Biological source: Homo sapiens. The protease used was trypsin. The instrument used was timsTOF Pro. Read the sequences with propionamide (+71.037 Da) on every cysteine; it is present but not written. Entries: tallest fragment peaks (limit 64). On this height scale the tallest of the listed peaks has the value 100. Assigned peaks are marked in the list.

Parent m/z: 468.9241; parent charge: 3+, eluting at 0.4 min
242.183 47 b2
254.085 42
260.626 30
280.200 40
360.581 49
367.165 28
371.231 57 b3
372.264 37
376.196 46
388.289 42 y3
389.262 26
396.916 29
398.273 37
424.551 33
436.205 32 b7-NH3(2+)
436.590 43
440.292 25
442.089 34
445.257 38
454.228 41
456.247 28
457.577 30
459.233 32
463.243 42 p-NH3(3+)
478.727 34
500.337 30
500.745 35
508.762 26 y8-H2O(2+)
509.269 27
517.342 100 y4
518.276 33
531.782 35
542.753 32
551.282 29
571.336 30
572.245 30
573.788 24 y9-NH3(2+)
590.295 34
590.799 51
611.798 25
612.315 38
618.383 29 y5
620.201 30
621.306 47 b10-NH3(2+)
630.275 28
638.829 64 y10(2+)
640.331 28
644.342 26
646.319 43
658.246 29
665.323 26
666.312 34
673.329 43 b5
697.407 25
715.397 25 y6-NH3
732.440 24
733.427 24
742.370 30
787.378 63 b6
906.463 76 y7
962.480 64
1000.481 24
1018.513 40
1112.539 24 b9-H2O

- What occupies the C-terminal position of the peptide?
  Lysine (K).

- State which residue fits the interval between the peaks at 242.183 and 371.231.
  Peak-to-peak difference 129.048; matches glutamate (E), residue mass 129.043.

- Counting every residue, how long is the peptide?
  Length: 11 residues.

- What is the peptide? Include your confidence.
    KLEQCNTELKK (confidence 99%)

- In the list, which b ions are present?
  b2, b3, b5 and b6.

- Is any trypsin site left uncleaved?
  The peptide has 2, after K1 and K10.

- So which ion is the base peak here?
  Peak at m/z 517.342, assigned y4: the last 4 residues (ELKK), charge 1+.

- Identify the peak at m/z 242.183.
  It is b2 at m/z 242.183: the first 2 residues (KL), charge 1+.